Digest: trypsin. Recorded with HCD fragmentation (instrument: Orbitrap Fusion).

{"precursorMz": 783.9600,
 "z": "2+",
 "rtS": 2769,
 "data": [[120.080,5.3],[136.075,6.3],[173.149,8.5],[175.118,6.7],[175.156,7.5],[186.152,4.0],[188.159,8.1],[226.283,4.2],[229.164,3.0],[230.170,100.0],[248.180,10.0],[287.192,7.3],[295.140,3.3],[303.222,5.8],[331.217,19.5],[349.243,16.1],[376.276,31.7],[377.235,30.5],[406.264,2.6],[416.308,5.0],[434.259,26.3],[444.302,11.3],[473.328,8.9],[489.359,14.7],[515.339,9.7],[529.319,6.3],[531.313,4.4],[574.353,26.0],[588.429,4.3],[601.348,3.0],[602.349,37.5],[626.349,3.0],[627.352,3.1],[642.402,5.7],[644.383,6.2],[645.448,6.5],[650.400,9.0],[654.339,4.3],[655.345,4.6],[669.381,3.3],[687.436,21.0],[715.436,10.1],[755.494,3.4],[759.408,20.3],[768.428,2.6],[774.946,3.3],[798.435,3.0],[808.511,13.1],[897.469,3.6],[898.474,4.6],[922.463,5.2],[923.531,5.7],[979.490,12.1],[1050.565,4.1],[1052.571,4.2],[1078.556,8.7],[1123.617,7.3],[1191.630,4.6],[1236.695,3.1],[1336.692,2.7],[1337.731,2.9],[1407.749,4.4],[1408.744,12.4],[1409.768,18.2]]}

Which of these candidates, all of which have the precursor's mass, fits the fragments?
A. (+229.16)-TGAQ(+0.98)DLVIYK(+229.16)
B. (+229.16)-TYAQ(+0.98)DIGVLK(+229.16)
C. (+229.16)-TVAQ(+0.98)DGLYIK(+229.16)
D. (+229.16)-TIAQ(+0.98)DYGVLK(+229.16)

The answer is D. Compare the matched b and y ions: 4 for A, 10 for B, 6 for C and 18 for D.

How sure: 99%
Peak assignments:
* 230.170 = intact tag
* 376.276 = y1
* 759.408 = b5
* 331.217 = b1
* 489.359 = y2
* 808.511 = y5
* 979.490 = b7
* 444.302 = b2
* 515.339 = b3
* 1078.556 = b8
* 1123.617 = y8
* 645.448 = y4
* 136.075 = imm(Y)
* 644.383 = b4
* 303.222 = a1
* 923.531 = y6
* 922.463 = b6
* 416.308 = a2
* 1191.630 = b9
* 588.429 = y3
* 1052.571 = y7
* 1050.565 = a8
* 774.946 = p-H2O++
* 627.352 = b4-NH3
* 1236.695 = y9